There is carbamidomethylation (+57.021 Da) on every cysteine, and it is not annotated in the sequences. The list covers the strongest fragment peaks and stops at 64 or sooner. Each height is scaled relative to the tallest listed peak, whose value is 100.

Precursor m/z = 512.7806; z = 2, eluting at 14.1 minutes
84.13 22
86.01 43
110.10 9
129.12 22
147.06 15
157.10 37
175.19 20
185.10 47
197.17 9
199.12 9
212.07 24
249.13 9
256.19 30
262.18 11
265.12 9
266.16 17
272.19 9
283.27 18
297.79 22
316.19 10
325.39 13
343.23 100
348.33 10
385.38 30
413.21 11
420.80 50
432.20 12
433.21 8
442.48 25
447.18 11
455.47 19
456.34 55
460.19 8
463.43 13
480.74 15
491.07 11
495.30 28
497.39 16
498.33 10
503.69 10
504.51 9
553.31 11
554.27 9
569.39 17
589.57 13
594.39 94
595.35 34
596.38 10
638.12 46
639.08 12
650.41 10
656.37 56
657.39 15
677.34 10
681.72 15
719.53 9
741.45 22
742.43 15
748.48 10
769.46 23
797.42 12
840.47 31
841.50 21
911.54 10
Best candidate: LAALSHQER (confidence 99%)
Chemical formula: C43H73N15O14
Explained intensity: 35%
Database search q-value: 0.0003
Source protein: Histone lysine methyltransferase, SET, putative (TGME49_292170, S8F0I2)
Location: 1358-1366
Taxon: Toxoplasma gondii
Order taken from the database: Q7-E8
Identified fragments:
- 175.19: y1
- 432.20: y3
- 569.39: y4
- 656.37: y5
- 769.46: y6
- 385.38: y6(2+)
- 840.47: y7
- 420.80: y7(2+)
- 911.54: y8
- 185.10: b2
- 256.19: b3
- 456.34: b5
- 157.10: a2
- 503.69: prec-H2O(2+)
- 110.10: Imm-H
- 657.39: y5+i
- 841.50: y7+i

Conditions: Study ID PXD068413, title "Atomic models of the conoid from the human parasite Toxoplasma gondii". This sample is of Toxoplasma gondii origin. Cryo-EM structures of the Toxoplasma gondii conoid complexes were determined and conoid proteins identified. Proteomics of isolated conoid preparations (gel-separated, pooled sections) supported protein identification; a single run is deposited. Digestion of the proteins employed trypsin. Instrument for these spectra: Orbitrap Eclipse. Fragments were measured at unit resolution, so match them within 0.5 m/z.